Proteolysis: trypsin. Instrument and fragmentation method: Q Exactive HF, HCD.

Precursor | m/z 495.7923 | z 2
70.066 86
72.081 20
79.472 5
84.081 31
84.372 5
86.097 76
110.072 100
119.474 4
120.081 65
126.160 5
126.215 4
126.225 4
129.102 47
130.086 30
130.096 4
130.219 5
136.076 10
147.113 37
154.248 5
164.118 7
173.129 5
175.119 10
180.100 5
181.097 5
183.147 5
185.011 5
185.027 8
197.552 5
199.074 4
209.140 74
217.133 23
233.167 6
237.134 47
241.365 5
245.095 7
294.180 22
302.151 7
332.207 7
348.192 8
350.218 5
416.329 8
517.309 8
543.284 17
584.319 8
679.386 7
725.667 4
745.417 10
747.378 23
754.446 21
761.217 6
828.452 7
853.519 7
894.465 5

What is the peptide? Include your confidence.
HVLFSLFK 0.99

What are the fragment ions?
110.072 = immonium H, 86.097 = immonium L/I, 209.140 = a2, 120.081 = immonium F, 129.102 = y1-H2O, 237.134 = b2, 147.113 = y1, 84.081 = immonium K-NH3, 130.086 = y1-NH3, 294.180 = y2, 754.446 = y6, 72.081 = immonium V, 348.192 = internal-LFS, 584.319 = b5, 332.207 = b3-H2O, 853.519 = y7, 679.386 = b6-H2O, 350.218 = b3

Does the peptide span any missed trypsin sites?
The peptide contains none.

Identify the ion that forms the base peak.
It is immonium H at m/z 110.072: the immonium ion of histidine.

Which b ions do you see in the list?
b2, b3 and b5.